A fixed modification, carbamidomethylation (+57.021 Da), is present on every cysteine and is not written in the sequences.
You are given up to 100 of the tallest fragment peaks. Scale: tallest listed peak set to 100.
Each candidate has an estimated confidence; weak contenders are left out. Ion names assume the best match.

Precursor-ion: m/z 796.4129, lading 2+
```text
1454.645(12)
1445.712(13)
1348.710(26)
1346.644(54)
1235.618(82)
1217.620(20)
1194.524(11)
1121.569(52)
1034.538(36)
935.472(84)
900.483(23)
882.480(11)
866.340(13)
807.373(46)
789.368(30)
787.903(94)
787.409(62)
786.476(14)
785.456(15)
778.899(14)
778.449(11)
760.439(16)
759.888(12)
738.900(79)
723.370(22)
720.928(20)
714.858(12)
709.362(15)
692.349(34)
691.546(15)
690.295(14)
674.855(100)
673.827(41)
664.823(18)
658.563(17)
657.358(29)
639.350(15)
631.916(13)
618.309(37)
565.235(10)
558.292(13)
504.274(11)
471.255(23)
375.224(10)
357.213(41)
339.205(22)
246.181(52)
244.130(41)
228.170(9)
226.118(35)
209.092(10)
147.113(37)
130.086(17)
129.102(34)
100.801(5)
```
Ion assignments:
- y12²⁺, 674.86
- p-NH3²⁺, 787.90
- y8, 935.47
- y11, 1235.62
- y13²⁺, 738.90
- p-H2O²⁺, 787.41
- b12, 1346.64
- y2, 246.18
- y10, 1121.57
- y7, 807.37
- b12²⁺, 673.83
- b3, 357.21
- b2, 244.13
- y11²⁺, 618.31
- y1, 147.11
- y9, 1034.54
- b2-H2O, 226.12
- y6, 692.35
- y1-H2O, 129.10
- y7-H2O, 789.37
- b6, 657.36
- y12, 1348.71
- b4, 471.26
- b8, 900.48
- b3-H2O, 339.21
- b13²⁺, 723.37
- b11, 1217.62
- b12-H2O²⁺, 664.82
- y1-NH3, 130.09
- b6-H2O, 639.35
- b7, 785.46
- b5, 558.29
- b13, 1445.71
- b13-NH3²⁺, 714.86
- b8-H2O, 882.48
- y4, 504.27
- y3, 375.22
- y2-H2O, 228.17
Putative peptide: DKLNSVKDTSEEVK, 99%
Chemical formula: C66H114N18O27; Theoretical neutral mass: 1590.8101 Da; Error: +0.7 ppm; Bonds covered: 12 of 13; Protein: ATP synthase subunit b', chloroplastic (KIW84_020201, A0A9D5B718); Taxon: Pisum sativum; Measured neutral mass: 1590.811 Da; Residues whose order the peaks leave open: T9-S10

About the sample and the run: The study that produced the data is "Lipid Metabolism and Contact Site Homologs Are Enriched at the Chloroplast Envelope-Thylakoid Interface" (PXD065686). Species: Lathyrus oleraceus. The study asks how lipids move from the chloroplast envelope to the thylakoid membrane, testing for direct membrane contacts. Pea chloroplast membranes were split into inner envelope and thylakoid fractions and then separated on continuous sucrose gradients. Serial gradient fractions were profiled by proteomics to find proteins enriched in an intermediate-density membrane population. The sample: material: chloroplast membrane fraction; extract: sucrose gradient membrane fraction, in-gel tryptic digest. Digestion protease: trypsin. Measured on Orbitrap Eclipse.